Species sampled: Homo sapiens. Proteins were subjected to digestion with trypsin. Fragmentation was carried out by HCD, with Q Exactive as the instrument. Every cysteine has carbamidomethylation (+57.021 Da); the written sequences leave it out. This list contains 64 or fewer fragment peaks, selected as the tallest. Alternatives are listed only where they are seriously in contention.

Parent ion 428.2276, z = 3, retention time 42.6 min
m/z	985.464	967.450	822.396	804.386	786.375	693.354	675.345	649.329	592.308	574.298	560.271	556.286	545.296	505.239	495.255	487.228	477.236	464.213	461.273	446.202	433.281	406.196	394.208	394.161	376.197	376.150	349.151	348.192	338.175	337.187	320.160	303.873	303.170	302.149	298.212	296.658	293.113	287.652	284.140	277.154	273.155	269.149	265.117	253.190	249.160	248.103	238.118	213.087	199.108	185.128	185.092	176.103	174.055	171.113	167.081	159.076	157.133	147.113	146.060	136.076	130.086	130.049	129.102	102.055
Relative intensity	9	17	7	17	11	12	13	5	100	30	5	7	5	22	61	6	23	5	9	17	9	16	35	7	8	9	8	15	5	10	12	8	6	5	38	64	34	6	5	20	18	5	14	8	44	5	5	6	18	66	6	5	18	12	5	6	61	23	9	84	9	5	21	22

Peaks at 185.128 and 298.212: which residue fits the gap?
With a residue mass of 113.084, leucine or isoleucine (L/I) matches the gap of 113.084.

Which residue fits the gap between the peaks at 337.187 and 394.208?
A residue mass of 57.021, that of glycine (G), matches the observed gap of 57.021.

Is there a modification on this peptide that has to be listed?
Yes, report oxidation to kynurenine on W10.

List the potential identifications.
IALYETPTGW[Trp->Kynurenin]K
Certainty: 0.90

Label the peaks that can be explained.
592.308 y5+, 136.076 immonium Y, 185.128 b2+, 296.658 y5++, 157.133 a2+, 495.255 y4+, 249.160 int LY-CO, 298.212 b3+, 394.208 y3+, 293.113 int YE, 574.298 y5-H2O+, 477.236 int ALYE, 147.113 y1+, 102.055 immonium E, 129.102 y1-H2O+, 277.154 int LY, 199.108 int TP, 446.202 int PTGW[Trp->Kynurenin], 967.450 y8-H2O+, 804.386 y7-H2O+, 406.196 int LYE, 348.192 int ALY, 265.117 int YE-CO, 675.345 y6-H2O+, 693.354 y6+, 171.113 int TP-CO, 320.160 y2-NH3+, 337.187 y2+, 433.281 a4+, 985.464 y8+, 130.086 y1-NH3+, 376.150 int YET-H2O, 461.273 b4+, 376.197 y3-H2O+, 349.151 int TGW[Trp->Kynurenin], 394.161 int YET, 822.396 y7+, 287.652 y5-H2O++, 159.076 int TG, 248.103 int GW[Trp->Kynurenin], 338.175 y6-H2O++

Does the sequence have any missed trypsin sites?
There are none.

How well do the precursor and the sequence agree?
Since the calculated m/z is 428.2274, the error works out to +0.4 ppm.

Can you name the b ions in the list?
b2, b3 and b4.